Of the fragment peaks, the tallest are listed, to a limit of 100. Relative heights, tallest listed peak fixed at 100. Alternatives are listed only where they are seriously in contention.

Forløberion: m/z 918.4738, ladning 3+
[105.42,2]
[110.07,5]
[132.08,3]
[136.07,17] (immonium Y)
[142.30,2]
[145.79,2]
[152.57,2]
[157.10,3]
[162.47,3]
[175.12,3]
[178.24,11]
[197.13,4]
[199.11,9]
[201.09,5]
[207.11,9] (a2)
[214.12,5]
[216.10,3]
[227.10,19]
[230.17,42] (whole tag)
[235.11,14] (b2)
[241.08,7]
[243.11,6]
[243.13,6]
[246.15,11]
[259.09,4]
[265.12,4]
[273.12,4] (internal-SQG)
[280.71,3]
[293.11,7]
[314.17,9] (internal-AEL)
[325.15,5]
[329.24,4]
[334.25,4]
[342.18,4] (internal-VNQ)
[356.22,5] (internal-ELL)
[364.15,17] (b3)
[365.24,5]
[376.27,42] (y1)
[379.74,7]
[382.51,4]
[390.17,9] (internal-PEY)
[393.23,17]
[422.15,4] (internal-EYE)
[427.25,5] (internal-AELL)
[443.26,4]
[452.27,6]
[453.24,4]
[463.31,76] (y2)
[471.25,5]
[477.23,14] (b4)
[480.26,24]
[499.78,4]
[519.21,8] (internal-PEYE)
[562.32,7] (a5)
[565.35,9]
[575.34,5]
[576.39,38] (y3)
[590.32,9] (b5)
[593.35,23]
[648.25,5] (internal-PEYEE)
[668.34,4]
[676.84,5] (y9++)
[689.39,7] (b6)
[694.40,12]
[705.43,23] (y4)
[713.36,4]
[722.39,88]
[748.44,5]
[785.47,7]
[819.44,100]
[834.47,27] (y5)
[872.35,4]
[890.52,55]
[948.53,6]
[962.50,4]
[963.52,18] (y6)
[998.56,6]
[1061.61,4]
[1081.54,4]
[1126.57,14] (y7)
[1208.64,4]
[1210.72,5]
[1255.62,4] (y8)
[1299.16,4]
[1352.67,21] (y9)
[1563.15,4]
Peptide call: YAELLVSQGVVNQPEYEEEISK[+229.1629]
Est. probability: 99%
Chemical formula: C120[13C]4H194N27[15N]O42 | Mass error: -0.5 ppm | Bonds covered: 14 of 21 | Protein match: 2-oxoglutarate dehydrogenase complex component E1 (OGDH, A0ABI7XWC9) | Residues: 732-753 | Taxon: Felis catus | Measured neutral mass: 2752.400 Da

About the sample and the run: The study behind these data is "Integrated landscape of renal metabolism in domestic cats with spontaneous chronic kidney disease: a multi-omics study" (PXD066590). The sample was taken from Felis catus. The sample: material: kidney cortex. The proteins had been digested by trypsin. MS/MS acquired on Orbitrap Fusion Lumos.